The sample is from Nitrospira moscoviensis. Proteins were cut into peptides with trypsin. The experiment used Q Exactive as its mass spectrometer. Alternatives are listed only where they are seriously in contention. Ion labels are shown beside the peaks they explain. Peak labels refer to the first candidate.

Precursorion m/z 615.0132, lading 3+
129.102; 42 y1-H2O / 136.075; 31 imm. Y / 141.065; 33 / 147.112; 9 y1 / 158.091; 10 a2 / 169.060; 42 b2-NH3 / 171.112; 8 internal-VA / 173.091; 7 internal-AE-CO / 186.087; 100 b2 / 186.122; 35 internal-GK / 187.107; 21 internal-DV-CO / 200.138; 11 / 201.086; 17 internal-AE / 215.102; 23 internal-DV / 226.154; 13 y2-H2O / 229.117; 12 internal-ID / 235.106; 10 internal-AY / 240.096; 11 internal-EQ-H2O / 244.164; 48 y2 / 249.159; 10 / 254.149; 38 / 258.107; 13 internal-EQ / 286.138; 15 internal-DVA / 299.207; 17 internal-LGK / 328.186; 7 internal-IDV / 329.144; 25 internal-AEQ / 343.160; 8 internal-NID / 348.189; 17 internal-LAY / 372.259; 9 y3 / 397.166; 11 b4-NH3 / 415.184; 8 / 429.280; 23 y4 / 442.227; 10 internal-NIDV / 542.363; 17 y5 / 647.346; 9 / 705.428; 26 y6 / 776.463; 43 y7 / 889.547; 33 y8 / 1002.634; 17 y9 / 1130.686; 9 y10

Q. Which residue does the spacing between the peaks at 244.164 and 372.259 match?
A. gap=128.095; residue=lysine (K); residue mass=128.095

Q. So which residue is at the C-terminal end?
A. K (lysine).

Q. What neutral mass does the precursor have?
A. 1842.018 Da, calculated as (m/z − 1.00728) × 3.

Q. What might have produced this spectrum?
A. ANIDVAEQLLAYLGKPK - 99%

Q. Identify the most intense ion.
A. Ion: b2. m/z: 186.087. Corresponds to the first 2 residues (AN), charge 1+.

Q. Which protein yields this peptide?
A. dTDP-glucose 4,6-dehydratase (rmlB, A0A0K2GGY4), residues 245 to 261.

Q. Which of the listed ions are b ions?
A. b2.